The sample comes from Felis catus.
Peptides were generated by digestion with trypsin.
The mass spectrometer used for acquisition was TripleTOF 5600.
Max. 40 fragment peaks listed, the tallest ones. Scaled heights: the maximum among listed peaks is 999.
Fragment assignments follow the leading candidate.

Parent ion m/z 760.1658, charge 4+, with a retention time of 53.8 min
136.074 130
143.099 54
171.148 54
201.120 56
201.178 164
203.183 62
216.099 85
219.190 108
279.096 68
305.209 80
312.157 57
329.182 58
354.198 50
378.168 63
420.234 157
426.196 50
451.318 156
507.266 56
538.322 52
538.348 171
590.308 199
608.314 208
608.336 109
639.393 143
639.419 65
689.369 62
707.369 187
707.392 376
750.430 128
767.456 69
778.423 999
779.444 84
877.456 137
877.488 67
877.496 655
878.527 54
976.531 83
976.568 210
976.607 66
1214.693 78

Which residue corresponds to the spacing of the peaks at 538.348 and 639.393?
Observed 101.045, residue mass 101.048, matched to threonine (T).

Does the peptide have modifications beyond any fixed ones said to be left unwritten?
Yes. Modification entry: an iTRAQ 8-plex tag on the N-terminus and an iTRAQ 8-plex tag on K22.

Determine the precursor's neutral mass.
Applying (m/z − 1.00728) × 4 yields 3036.634 Da.

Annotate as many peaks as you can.
y(1) +K(itraq8)	451.318
y(2) +S	538.348
y(3) +T	639.393
y(4) +Q	767.456
y(19)(4+)	608.336
b(1) +(itraq8)-D	420.234
b(2) +S	507.266
b(3) +T	608.314
b(4) +V	707.392
b(5) +A	778.423
b(6) +V	877.496
b(7) +V	976.568
y(4)-17	750.430
b(3)-18	590.308
b(4)-18	689.369
internal-TN	216.099
internal-YD	279.096
internal-ITN	329.182
internal-VYD	378.168
Y immonium	136.074

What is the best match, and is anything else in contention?
(itraq8)-DSTVAVVVYDITNLNSFQQTSK(itraq8) (near certain)